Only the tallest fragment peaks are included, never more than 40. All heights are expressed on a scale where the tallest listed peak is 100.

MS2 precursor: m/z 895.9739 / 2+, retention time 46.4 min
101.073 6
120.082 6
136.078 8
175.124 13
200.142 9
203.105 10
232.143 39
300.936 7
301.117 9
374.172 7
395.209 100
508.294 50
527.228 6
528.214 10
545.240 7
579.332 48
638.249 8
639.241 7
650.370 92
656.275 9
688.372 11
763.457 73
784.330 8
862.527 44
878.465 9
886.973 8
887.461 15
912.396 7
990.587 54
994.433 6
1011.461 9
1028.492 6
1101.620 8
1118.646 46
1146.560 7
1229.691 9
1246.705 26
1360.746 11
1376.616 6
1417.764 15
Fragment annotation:
- imm(Q), 101.073
- imm(Y), 136.078
- y1, 175.124
- b2, 203.105
- y2, 232.143
- b4, 374.172
- y3, 395.209
- y4, 508.294
- b6-H2O, 527.228
- b6-NH3, 528.214
- b6, 545.240
- y5, 579.332
- y6, 650.370
- b7-NH3, 656.275
- y7, 763.457
- b8-NH3, 784.330
- y8, 862.527
- prec-H2O^2, 886.973
- prec-NH3^2, 887.461
- b9-NH3, 912.396
- y9, 990.587
- b10-NH3, 1011.461
- b10, 1028.492
- y10-NH3, 1101.620
- y10, 1118.646
- y11, 1246.705
- y12, 1360.746
- y13, 1417.764
Plausible peptides:
  TTGNGNQQQVIAAIYGR: 99%
Modifications: none | Formula: C75H123N25O26 | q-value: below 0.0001 | Measured neutral mass: 1789.933 Da | Residues whose order the peaks leave open: G3-N4

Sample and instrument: The sample: material: bacterial cells; medium: meat simulation medium; time: exponential growth phase. Enzyme: trypsin. The instrument in this experiment was Q Exactive HF-X; ions were fragmented by HCD.